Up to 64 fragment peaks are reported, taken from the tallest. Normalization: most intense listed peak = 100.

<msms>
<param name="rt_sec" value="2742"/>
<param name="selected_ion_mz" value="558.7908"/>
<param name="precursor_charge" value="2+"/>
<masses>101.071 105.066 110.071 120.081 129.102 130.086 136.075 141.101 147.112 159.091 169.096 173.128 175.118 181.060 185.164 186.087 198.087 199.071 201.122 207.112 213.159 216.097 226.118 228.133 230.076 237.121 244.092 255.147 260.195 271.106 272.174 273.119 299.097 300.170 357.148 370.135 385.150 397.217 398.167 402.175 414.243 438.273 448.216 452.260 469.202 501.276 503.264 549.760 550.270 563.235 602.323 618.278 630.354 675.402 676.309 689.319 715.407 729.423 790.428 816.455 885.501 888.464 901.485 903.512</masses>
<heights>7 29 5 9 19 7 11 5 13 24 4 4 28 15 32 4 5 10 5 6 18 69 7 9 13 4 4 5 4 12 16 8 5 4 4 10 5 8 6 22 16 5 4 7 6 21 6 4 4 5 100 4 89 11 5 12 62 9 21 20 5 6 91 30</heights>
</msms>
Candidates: {"SQWITSPAAR": "99%"}
Formula: C49H77N15O15 | Calculated mass: 1115.5724 Da | Precursor mass error: -4.8 ppm | Bond coverage: 6 of 9 | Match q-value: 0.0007 | Protein: Riboflavin biosynthesis protein RibD (VC_2271, Q9KPU1) | Residues: 173-182 | Neutral mass: 1115.567 Da | Order not shown by the fragments: S1-Q2, P7-A9
Peak labels: 101.071 -> imm Q, 141.101 -> PA-28 internal, 159.091 -> imm W, 169.096 -> PA internal, 175.118 -> y1, 198.087 -> b2-18, 199.071 -> b2-17, 216.097 -> b2, 272.174 -> WI-28 internal, 300.170 -> WI internal, 385.150 -> b3-17, 397.217 -> y4-17, 402.175 -> b3, 414.243 -> y4, 501.276 -> y5, 602.323 -> y6, 715.407 -> y7, 901.485 -> y8

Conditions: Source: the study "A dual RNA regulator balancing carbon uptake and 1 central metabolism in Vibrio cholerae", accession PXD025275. Sample: Vibrio cholerae O1 biovar El Tor str. N16961. Sample conditions: material: cell lysate immunoprecipitate; genotype: wild type with SPA-tagged vcdP over-expression plasmid; treatment: anti-FLAG pull-down; medium: LB; time: mid-log phase. Proteins were proteolysed with trypsin. Instrument = Q Exactive Plus; fragmentation = HCD.